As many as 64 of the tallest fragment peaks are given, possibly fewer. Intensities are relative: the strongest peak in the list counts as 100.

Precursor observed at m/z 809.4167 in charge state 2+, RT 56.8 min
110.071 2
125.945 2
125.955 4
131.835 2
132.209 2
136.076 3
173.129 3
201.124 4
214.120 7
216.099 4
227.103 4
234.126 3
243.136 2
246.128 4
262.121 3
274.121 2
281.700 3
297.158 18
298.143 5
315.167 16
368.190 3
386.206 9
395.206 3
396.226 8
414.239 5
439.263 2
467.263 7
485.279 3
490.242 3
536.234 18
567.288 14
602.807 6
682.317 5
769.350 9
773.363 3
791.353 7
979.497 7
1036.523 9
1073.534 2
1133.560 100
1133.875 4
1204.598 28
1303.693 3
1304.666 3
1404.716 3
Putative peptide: VNTVAPGPISGTEGYR
Conf.: confident
Other possibilities: none
Chemical formula: C70H112N20O24 | Calculated monoisotopic mass: 1616.8158 Da | Mass error: +1.9 ppm | Intensity explained: 78% | Cleavages seen: 9 of 15 | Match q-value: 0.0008 | Protein match: Peroxisomal 2,4-dienoyl-CoA reductase [(3E)-enoyl-CoA-producing] (decr2, Q6NV34) | Protein positions: 210-225
Peak identities: immonium Y 136.076 | internal TV-CO 173.129 | internal TV 201.124 | b2 214.120 | internal NT 216.099 | b3-H2O 297.158 | b3-NH3 298.143 | b3 315.167 | internal NTVA 386.206 | y3 395.206 | b4-H2O 396.226 | b4 414.239 | b5-H2O 467.263 | b5 485.279 | y9++ 490.242 | y11++ 567.288 | y12++ 602.807 | y6 682.317 | y7 769.350 | y9 979.497 | y10 1036.523 | y11 1133.560 | y12 1204.598 | y14 1404.716

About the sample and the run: Sample source (organism): Danio rerio. Tissue lysis in NP-40 buffer, reduction/alkylation, protein aggregation capture on magnetic beads, trypsin/LysC digestion, C18 desalting; nanoLC 50 cm C18, 195 min gradient, Orbitrap Exploris 480 DDA Top15 HCD. Protease: trypsin. Peptides were fragmented with HCD and the spectra were recorded on Orbitrap Exploris 480.